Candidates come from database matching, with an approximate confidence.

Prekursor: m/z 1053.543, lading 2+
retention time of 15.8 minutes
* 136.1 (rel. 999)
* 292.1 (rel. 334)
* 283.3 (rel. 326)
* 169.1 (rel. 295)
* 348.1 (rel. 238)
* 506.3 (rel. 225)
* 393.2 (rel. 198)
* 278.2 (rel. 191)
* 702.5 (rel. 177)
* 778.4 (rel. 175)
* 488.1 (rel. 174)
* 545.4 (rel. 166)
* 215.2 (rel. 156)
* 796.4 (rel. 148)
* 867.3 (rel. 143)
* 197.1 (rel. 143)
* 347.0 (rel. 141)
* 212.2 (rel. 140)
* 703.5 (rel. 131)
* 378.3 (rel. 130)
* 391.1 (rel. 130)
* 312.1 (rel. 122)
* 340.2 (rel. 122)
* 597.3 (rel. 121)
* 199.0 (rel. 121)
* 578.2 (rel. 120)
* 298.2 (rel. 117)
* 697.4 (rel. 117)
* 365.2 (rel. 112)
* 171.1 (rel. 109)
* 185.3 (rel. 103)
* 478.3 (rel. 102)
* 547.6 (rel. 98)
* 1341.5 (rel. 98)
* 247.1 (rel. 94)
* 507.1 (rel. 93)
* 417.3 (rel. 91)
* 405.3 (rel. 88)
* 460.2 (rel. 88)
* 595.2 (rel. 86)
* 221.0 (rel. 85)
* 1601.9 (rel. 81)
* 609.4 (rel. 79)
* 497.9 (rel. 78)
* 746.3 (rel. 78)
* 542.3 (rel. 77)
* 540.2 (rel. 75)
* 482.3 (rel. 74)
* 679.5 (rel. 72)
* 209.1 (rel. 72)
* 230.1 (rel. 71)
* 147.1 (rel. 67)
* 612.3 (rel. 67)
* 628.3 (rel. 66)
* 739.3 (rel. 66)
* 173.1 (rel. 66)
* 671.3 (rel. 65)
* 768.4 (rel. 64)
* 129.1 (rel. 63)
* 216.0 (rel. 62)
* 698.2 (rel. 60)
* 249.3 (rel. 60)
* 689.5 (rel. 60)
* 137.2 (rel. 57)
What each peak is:
136.1	imm Y
292.1	b3
506.3	b5
278.2	y2
702.5	b7
488.1	b5-H2O
391.1	y3
597.3	y11^2
478.3	a5
405.3	b4
609.4	y5
147.1	y1
Best match: AGYITPVPGGVGPMTVAM[Oxidation]LMK
Reliability: 85%
Close rivals: AGYITPVPGGVGPM[Oxidation]TVAMLMK, probability 15%
Too few site-determining ions to place the modification firmly.
Modified residues: oxidation on M18
Formula: C94H156N22O26S3
Bond coverage: 9 of 20
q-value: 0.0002
Measured neutral mass: 2105.071 Da

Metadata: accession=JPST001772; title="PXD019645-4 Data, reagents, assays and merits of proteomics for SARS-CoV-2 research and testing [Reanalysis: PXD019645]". Cell lysates digested, fractionated, analysed by LC-MS/MS on an Orbitrap Fusion Lumos. For digestion, trypsin was used. These spectra were measured on Orbitrap Fusion Lumos. The fragment scans are low resolution (about ±0.5 m/z).